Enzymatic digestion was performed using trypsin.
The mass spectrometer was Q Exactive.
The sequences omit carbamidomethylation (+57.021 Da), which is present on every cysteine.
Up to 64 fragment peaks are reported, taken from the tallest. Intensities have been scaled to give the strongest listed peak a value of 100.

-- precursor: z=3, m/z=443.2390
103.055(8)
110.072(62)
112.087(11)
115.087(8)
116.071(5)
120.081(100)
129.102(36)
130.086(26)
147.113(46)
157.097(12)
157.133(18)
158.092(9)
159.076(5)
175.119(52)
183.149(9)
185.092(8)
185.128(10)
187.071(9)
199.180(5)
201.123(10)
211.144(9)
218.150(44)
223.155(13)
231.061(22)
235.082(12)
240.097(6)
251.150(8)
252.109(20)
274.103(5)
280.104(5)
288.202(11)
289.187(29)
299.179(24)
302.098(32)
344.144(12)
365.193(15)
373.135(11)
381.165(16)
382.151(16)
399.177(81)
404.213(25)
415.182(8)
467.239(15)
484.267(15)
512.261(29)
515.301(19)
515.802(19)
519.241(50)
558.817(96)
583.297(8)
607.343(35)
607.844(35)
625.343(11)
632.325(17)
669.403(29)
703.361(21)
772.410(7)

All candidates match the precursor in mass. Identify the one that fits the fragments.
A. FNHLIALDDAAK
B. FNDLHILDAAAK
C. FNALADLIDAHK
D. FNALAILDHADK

The answer is A. Count the b and y ions that match: 10 for A, 3 for B, 1 for C and 1 for D.

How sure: very strong, 99%
Peak assignments:
| m/z | ion |
|---|---|
| 110.07 | imm H |
| 120.08 | imm F |
| 129.10 | y1-H2O+ |
| 130.09 | y1-NH3+ |
| 147.11 | y1+ |
| 157.13 | int(IA-CO) |
| 159.08 | int(DA-CO) |
| 185.13 | int(IA) |
| 187.07 | int(DA) |
| 201.12 | y2-NH3+ |
| 218.15 | y2+ |
| 223.16 | int(HL-CO) |
| 231.06 | int(DD) |
| 251.15 | int(HL) |
| 252.11 | int(NH) |
| 289.19 | y3+ |
| 302.10 | int(DDA) |
| 344.14 | int(LDD) |
| 365.19 | int(NHL) |
| 373.14 | int(DDAA) |
| 381.17 | b3-H2O+ |
| 382.15 | b3-NH3+ |
| 399.18 | b3+ |
| 404.21 | y4+ |
| 415.18 | int(ALDD) |
| 484.27 | a4+ |
| 512.26 | b4+ |
| 519.24 | y5+ |
| 625.34 | b5+ |
| 632.33 | y6+ |
| 703.36 | y7+ |